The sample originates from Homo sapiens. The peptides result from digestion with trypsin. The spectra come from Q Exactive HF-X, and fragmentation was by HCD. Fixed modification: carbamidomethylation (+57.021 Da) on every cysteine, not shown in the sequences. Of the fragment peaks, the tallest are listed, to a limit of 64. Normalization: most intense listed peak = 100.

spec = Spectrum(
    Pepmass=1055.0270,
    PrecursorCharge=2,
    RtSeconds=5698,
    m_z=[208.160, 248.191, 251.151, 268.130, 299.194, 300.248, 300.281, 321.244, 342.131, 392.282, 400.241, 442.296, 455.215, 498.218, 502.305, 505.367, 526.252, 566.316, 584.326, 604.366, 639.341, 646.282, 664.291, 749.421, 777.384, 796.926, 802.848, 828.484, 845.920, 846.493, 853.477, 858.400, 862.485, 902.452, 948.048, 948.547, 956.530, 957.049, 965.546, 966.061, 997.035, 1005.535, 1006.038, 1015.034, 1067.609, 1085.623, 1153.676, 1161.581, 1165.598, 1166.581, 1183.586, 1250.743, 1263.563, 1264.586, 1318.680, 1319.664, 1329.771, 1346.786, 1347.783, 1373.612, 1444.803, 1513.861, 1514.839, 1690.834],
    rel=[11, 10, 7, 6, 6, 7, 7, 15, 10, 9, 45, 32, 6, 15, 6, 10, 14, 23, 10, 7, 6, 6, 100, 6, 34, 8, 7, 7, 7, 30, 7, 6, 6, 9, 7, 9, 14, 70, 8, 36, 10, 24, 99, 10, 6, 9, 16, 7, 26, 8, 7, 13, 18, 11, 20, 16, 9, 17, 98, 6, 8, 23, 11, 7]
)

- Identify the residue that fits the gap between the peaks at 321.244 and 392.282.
  gap=71.038; residue=alanine (A); residue mass=71.037

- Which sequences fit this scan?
  GPR[Label:13C(6)]T[Phospho]PS[Phospho]PPPPIPEDIALGK[Label:2H(4)]
Match confidence: 99%

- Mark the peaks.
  {"664.291": "b6-H3PO4", "1006.038": "parent-H3PO4^2", "1347.783": "y13", "400.241": "b4-H3PO4", "846.493": "y8", "1165.598": "b11-H3PO4", "1513.861": "y15-H3PO4", "1263.563": "b11", "1153.676": "y11", "498.218": "b4", "321.244": "y3", "526.252": "int(PEDIA)", "1250.743": "y12", "208.160": "y2", "342.131": "int(PED)", "505.367": "y5", "1329.771": "y13-H2O", "392.282": "y4", "1690.834": "b16-H3PO4", "845.920": "b16-H3PO4^2", "828.484": "y8-H2O", "802.848": "b14^2", "455.215": "int(IPED)", "502.305": "int(PPPPI)", "639.341": "int(PEDIAL)", "299.194": "b3-H2O", "858.400": "b8-H3PO4"}

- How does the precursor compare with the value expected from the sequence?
  Theoretical m/z 1055.0250; mass error +1.9 ppm.

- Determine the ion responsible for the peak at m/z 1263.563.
  The peak at m/z 1263.563 belongs to b11, i.e. the first 11 residues (GPRTPSPPPPI), charge 1+.